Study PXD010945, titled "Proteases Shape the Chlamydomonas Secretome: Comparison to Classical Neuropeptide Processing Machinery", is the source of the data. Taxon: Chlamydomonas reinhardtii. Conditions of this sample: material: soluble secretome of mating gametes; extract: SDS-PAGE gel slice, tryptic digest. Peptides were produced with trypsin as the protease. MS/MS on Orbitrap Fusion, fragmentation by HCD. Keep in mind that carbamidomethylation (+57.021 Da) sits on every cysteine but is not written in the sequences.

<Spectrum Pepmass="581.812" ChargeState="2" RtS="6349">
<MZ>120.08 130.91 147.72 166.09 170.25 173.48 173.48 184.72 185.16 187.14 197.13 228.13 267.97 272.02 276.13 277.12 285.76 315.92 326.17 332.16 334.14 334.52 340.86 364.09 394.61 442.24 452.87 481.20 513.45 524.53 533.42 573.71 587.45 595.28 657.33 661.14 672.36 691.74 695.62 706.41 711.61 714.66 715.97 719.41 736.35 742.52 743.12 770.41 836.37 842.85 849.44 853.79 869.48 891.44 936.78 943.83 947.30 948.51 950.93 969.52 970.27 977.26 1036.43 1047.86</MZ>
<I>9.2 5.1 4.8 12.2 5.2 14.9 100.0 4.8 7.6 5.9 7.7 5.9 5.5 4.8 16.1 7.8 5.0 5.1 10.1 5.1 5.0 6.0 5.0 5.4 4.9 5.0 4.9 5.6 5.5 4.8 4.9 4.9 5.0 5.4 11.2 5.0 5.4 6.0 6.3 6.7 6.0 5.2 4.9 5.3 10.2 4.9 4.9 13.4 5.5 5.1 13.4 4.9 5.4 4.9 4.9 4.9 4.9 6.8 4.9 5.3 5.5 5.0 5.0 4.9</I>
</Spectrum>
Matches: {"LAM(ox)PVEIVQF": "85%"}
Chemical formula: C54H87N11O15S | Bonds covered: 5 of 9 | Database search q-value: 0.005 | Residues whose order the peaks leave open: L1-M3, P4-E6
Peak assignments: 166.09 y1; 332.16 b3; 657.33 b6; 770.41 b7; 869.48 b8; 276.13 y2-H2O; 277.12 y2-NH3; 706.41 b7-CH4SO; 120.08 F immonium